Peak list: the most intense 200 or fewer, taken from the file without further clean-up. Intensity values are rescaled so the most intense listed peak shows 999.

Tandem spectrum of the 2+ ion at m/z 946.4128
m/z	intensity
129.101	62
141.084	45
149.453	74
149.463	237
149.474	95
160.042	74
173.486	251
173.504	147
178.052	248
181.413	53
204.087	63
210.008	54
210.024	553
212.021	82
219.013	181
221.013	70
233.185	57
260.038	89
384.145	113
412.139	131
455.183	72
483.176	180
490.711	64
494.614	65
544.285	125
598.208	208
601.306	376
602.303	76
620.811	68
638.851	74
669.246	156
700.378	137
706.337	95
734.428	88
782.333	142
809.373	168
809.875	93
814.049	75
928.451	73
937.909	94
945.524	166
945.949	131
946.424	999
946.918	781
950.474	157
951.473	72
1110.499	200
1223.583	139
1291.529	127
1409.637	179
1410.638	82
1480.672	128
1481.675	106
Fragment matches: 544.285 y5; 601.306 y6; 700.378 y7; 950.474 y9; 1110.499 y10; 1223.583 y11; 1409.637 y13; 1480.672 y14; 809.373 y15++; 412.139 b4; 483.176 b5; 598.208 b6; 669.246 b7; 782.333 b8; 1291.529 b12; 384.145 a4; 455.183 a5; 937.909 precursor-NH3++; 809.875 y15++ isotope; 951.473 y9 isotope; 1410.638 y13 isotope; 1481.675 y14 isotope
Interpretation: GGC(cam)HADALC(cam)SYVGPGQSR
P(correct): 0.99
Mods: carbamidomethylation on C3 and carbamidomethylation on C9
Monoisotopic mass: 1890.8101 Da
Precursor error: +0.5 ppm
Intensity explained: 38%
Protein match: Stabilin-1 (Stab1, Q8R4Y4)
Location: 915-932
Measured neutral mass: 1890.811 Da
Residues whose order the peaks leave open: G1-C3, S10-Y11, P14-R18

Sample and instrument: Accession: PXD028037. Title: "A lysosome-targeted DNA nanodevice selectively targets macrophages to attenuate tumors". The origin of the sample is Mus musculus. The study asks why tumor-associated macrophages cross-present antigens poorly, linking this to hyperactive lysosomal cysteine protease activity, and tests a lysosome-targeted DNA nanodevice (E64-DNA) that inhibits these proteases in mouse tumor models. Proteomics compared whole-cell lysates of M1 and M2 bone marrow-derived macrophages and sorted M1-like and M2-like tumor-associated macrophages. Cells lysed in 4% sodium deoxycholate, reduced with DTT, alkylated with iodoacetamide, trypsin digested overnight, SDC removed by TFA precipitation, desalted on Oasis HLB µElution plate; LC-MS/MS on Orbitrap Fusion Lumos. Digest: trypsin. Acquisition: HCD on Orbitrap Fusion Lumos.